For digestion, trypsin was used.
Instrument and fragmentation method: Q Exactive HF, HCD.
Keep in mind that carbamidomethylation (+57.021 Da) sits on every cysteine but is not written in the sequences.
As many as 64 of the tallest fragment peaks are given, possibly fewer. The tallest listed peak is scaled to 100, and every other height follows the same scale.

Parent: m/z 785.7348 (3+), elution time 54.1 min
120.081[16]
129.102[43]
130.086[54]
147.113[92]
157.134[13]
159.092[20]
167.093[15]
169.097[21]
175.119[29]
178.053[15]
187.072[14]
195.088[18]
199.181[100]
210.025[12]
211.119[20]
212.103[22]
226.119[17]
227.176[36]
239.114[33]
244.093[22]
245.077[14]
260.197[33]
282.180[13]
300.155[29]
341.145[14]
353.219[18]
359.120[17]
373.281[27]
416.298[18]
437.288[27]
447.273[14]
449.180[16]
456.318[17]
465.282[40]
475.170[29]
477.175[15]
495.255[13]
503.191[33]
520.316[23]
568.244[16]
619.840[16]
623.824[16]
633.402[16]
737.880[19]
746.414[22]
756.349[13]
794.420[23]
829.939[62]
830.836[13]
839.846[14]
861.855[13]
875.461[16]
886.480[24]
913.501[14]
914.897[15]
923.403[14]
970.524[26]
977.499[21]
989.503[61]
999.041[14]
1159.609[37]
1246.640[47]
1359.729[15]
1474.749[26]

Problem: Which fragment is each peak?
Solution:
mz,ion
175.119,y1 +R
416.298,y3 +LK
746.414,y6 +TND
875.461,y7 +E
989.503,y8 +N
495.255,y8²⁺
1159.609,y10 +GI
1246.640,y11 +S
623.824,y11²⁺
1359.729,y12 +L
1474.749,y13 +D
737.880,y13²⁺
794.420,y14²⁺ +I
829.939,y15²⁺ +A
886.480,y16²⁺ +I
970.524,y18²⁺ +PA
999.041,y19²⁺ +G
244.093,b3 +GGE
359.120,b4 +D
226.119,int. GPA
282.180,int. PAI
300.155,int. AID
341.145,int. DGPA
353.219,int. PAIA

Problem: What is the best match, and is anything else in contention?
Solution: GGEDGPAIAIDLSGINETNDLKR 0.99

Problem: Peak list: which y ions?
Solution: y1, y3, y6, y7, y8, y10, y11, y12, y13, y14, y15, y16, y18 and y19.

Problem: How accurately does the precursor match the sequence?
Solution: Calculation gives m/z 785.7311, hence an error of +4.7 ppm.

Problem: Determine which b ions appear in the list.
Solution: b3 and b4.

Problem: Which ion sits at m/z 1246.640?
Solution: The peak at m/z 1246.640 comes from y11, that is, the last 11 residues (SGINETNDLKR), charge 1+.